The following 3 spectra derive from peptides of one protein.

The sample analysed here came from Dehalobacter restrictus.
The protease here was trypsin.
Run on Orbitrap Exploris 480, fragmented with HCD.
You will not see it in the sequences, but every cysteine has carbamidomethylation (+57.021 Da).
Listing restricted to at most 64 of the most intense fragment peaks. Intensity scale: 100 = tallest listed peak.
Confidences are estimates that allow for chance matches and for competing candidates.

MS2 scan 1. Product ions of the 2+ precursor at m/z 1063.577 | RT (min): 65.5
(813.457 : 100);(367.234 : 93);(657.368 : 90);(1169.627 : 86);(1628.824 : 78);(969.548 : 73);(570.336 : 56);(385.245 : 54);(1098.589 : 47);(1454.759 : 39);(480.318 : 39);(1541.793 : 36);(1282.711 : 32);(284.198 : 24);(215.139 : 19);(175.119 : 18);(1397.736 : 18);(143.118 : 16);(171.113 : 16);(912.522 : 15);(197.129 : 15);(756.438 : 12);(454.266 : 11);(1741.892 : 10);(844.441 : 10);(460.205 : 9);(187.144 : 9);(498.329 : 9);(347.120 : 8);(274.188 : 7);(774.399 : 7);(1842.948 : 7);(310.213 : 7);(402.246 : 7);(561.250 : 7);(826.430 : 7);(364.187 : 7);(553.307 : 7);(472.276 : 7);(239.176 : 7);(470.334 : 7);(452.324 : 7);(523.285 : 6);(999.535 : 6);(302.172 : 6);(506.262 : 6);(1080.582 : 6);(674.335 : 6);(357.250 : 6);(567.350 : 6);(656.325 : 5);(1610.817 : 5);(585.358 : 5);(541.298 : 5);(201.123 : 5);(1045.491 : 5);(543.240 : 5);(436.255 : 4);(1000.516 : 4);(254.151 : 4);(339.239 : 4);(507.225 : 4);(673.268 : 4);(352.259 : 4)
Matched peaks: 175.119 [y1], 274.188 [y2], 402.246 [y3], 570.336 [y5], 657.368 [y6], 756.438 [y7], 813.457 [y8], 912.522 [y9], 969.548 [y10], 1098.589 [y11], 1169.627 [y12], 1282.711 [y13], 1397.736 [y14], 1454.759 [y15], 1541.793 [y16], 1628.824 [y17], 1842.948 [y19], 171.113 [b2], 284.198 [b3], 385.245 [b4], 498.329 [b5], 585.358 [b6], 844.441 [b9], 553.307 [y5-NH3], 1080.582 [y11-H2O], 1610.817 [y17-H2O], 367.234 [b4-H2O], 480.318 [b5-H2O], 567.350 [b6-H2O], 826.430 [b9-H2O], 143.118 [a2], 357.250 [a4], 470.334 [a5], 187.144 [internal IT-CO], 197.129 [internal IT-H2O], 201.123 [internal IS], 215.139 [internal IT], 302.172 [internal TIS], 347.120 [internal SSGD]
Candidate sequences: {"GIITISSGDIAEGVGVSPAQVR": 0.99}

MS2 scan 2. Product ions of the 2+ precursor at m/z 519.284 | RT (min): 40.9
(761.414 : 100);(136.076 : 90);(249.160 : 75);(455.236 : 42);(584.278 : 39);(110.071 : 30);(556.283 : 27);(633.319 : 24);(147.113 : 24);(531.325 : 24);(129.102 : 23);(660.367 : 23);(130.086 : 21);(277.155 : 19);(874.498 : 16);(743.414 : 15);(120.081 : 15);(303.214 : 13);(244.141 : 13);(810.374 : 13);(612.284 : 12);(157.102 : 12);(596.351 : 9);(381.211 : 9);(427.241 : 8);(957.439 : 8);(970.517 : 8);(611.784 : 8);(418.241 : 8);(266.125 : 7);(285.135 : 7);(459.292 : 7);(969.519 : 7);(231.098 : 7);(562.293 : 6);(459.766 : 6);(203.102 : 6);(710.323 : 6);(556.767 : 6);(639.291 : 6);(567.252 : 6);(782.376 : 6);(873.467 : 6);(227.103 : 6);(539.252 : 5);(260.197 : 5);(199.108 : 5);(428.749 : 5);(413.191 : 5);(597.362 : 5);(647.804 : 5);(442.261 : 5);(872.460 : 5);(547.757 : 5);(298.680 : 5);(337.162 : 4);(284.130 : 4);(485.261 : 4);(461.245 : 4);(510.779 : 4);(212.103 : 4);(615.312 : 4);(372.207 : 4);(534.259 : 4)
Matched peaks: 147.113 [y1], 303.214 [y2], 418.241 [y3], 531.325 [y4], 660.367 [y5], 761.414 [y6], 381.211 [y6(2+)], 874.498 [y7], 277.155 [b2], 129.102 [y1-H2O], 130.086 [y1-NH3], 372.207 [y6-H2O(2+)], 428.749 [y7-H2O(2+)], 249.160 [a2], 203.102 [internal TE-CO], 231.098 [internal TE], 136.076 [imm. Y]
Candidate sequences: {"YLTEIDRK": 0.99}
Looks chimeric with: RSPNEPEFHQALK, 3+, precursor 518.27. Ions: 244.141 [b2], 260.197 [y2], 455.236 [b4], 459.292 [y4], 584.278 [b5], 596.351 [y5], 810.374 [b7], 872.460 [y7], 957.439 [b8], 969.519 [y8]

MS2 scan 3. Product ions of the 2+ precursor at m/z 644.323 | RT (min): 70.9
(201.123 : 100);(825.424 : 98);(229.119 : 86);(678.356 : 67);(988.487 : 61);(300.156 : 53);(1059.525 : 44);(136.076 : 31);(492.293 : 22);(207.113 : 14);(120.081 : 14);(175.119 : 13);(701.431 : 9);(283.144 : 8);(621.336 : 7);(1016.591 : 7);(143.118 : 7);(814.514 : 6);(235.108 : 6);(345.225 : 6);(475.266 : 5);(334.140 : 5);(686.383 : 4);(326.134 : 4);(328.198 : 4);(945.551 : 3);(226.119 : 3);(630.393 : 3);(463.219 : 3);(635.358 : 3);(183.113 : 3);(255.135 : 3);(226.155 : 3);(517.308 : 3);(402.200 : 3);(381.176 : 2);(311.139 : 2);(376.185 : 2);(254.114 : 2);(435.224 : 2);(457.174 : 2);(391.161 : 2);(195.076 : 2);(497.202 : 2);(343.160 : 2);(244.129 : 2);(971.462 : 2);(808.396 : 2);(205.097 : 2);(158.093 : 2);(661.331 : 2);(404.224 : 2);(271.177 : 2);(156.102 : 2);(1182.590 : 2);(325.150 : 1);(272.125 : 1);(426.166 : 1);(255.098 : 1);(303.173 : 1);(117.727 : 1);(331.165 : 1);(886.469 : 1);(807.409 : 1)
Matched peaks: 175.119 [y1], 345.225 [y3], 492.293 [y4], 621.336 [y5], 678.356 [y6], 825.424 [y7], 988.487 [y8], 1059.525 [y9], 229.119 [b2], 300.156 [b3], 463.219 [b4], 158.093 [y1-NH3], 271.177 [y2-NH3], 328.198 [y3-NH3], 475.266 [y4-NH3], 661.331 [y6-NH3], 331.165 [y6-NH3(2+)], 807.409 [y7-H2O], 808.396 [y7-NH3], 971.462 [y8-NH3], 201.123 [a2], 435.224 [a4], 205.097 [internal FG], 207.113 [internal AY-CO], 235.108 [internal AY], 283.144 [internal YF-CO], 311.139 [internal YF], 334.140 [internal FGE], 391.161 [internal GEFG], 497.202 [internal YFGE], 120.081 [imm. F], 136.076 [imm. Y]
Candidate sequences: {"DLAYFGEFGIR": 0.99}

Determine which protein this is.
Redox-sensing transcriptional repressor Rex (rex, A0A857DKZ6).

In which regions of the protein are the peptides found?
YLTEIDRK (25-32), GIITISSGDIAEGVGVSPAQVR (33-54), DLAYFGEFGIR (56-66).

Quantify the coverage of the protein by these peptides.
Together they cover 41 out of 215 residues (19%).